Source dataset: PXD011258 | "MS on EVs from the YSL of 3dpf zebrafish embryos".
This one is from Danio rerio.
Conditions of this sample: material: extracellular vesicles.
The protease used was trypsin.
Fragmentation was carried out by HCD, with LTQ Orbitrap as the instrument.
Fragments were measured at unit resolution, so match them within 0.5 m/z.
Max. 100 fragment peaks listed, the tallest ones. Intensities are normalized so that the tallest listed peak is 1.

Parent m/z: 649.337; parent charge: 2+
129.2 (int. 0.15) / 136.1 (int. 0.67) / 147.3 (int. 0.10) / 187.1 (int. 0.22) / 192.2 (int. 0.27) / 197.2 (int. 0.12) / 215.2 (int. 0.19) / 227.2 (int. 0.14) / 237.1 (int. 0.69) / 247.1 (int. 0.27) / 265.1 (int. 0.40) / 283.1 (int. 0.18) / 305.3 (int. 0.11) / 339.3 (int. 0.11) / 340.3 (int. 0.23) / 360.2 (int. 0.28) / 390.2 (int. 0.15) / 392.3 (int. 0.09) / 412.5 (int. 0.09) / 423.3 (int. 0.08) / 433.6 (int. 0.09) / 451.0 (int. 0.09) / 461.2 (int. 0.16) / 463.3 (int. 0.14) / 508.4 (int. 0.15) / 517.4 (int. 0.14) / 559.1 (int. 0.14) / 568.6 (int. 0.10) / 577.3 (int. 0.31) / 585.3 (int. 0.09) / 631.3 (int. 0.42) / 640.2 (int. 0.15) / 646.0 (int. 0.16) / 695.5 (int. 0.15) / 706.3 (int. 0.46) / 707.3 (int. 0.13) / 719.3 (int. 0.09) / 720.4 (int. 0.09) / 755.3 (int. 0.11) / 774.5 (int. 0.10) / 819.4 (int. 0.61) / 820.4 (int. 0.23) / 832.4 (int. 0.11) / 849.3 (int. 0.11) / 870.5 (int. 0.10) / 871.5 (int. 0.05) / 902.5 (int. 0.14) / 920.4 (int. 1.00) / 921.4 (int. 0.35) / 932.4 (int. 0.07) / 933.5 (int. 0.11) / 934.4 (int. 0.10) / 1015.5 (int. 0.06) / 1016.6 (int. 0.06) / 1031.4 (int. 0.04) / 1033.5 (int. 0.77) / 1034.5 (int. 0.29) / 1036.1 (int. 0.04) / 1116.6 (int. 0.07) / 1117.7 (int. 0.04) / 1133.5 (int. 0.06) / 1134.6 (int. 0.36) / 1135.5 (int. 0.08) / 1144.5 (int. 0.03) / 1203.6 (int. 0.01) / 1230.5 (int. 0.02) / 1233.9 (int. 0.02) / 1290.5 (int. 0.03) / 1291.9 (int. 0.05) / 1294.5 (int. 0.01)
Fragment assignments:
y3+ 305.3
y4+ 392.3
y5+ 463.3
y6+ 577.3
y7+ 706.3
y8+ 819.4
y9+ 920.4
y10+ 1033.5
y10++ 517.4
y11+ 1134.6
b2+ 265.1
y10-H2O+ 1015.5
y10-NH3+ 1016.6
y10-H2O++ 508.4
y11-H2O+ 1116.6
b2-H2O+ 247.1
b3-H2O+ 360.2
b4-H2O+ 461.2
b11-H2O+ 1133.5
a2+ 237.1
prec-H2O++ 640.2
y7+ iso1 707.3
y8+ iso1 820.4
y9+ iso1 921.4
y10+ iso1 1034.5
y11-H2O+ iso1 1117.7
y11+ iso1 1135.5
Suggested sequence: YTLTLENASGTK
Confidence: confident, 99%
Mods: none
Calculated monoisotopic mass: 1296.6561 Da
Intensity explained: 58%
Cleavages seen: 9 of 11
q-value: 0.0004
Protein's organism: Danio rerio
Neutral mass: 1296.659 Da
Order not fixed by the main ion series: G10-K12